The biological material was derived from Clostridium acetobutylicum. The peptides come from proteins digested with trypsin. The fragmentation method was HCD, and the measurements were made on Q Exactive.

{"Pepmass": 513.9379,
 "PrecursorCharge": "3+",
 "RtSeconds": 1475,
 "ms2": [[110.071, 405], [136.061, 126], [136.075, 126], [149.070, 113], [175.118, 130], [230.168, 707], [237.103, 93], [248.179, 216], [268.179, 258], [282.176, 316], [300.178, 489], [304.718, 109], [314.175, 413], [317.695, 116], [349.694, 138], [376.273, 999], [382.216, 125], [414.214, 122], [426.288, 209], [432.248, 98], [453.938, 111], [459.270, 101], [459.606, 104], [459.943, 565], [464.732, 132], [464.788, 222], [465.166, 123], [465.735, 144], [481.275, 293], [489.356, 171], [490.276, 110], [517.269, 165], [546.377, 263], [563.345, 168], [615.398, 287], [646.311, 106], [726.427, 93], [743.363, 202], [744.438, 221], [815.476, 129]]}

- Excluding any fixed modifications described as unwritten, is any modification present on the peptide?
  Yes (a TMT 6/10/11-plex tag on the N-terminus, oxidation on M1, phosphorylation on S6 and a TMT 6/10/11-plex tag on K9).

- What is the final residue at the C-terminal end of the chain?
  The residue is lysine (K).

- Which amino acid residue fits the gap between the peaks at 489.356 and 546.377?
  The gap amounts to 57.021; the matching residue is glycine (G) at residue mass 57.021.

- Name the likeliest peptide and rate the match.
  1. (tmt)-M(ox)LHAES(ph)GIK(tmt) - 99%

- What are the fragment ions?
  - immonium H, 110.071
- whole tag, 230.168
- b3²⁺, 314.175
- b4²⁺, 349.694
- y1, 376.273
- b5²⁺, 414.214
- b2-CH4SO, 426.288
- parent-H3PO4³⁺, 481.275
- y2, 489.356
- y3, 546.377
- b3-CH4SO, 563.345
- y4-H3PO4, 615.398
- y5-H3PO4, 744.438
- y6-H3PO4, 815.476

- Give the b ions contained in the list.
  b3, b4 and b5.

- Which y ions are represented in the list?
  y1, y2 and y3.

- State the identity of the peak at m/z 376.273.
  m/z 376.273, ion y1, the last residue (K), charge 1+.

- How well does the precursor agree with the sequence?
  Calculation gives m/z 513.9384, hence an error of -1.0 ppm.